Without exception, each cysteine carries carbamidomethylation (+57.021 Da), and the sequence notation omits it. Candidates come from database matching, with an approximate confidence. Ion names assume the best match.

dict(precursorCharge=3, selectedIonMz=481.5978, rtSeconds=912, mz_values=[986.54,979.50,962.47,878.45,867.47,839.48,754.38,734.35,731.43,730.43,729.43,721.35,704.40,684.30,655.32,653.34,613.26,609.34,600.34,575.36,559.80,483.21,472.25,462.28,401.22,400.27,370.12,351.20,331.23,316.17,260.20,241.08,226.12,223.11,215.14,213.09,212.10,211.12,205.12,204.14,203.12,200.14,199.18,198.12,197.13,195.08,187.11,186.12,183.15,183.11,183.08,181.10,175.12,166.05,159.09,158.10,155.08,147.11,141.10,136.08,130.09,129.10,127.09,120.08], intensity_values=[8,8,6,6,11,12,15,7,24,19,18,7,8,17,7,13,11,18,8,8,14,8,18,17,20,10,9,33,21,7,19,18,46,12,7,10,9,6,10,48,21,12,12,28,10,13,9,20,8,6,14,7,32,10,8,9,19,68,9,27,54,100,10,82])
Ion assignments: 120.08 immonium F, 129.10 y(1)-18, 130.09 y(1)-17, 147.11 y(1), 186.12 y(2)-18, 187.11 y(2)-17, 198.12 a(2), 204.14 y(2), 212.10 internal PGG, 226.12 b(2), 351.20 y(3), 559.80 y(11)^2, 609.34 y(12)^2, 878.45 b(9), 962.47 b(10)-17, 979.50 b(10)
Ranked matches:
- (+26.02)-AQVARPGGDTIFGK (85%)
Matched intensity: 47%
Backbone bonds with an ion: 7 of 13
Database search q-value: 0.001
From protein: Adenosine 5'-monophosphoramidase HINT1 (HINT1, P49773)
Location: 8-21
Measured neutral mass: 1441.772 Da
Stretches of unproven order: A1-Q2, A4-D9

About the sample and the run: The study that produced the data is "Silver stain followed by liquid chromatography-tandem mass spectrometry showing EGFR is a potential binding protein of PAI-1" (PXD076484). Sample origin: Homo sapiens. Sample conditions: strain: Panc-1; material: pancreatic ductal adenocarcinoma cells; treatment: pull-down with bait Flag-PAI-1; extract: anti-Flag immunoprecipitate. enzyme=trypsin. Spectra from Q Exactive Plus, fragmentation method HCD.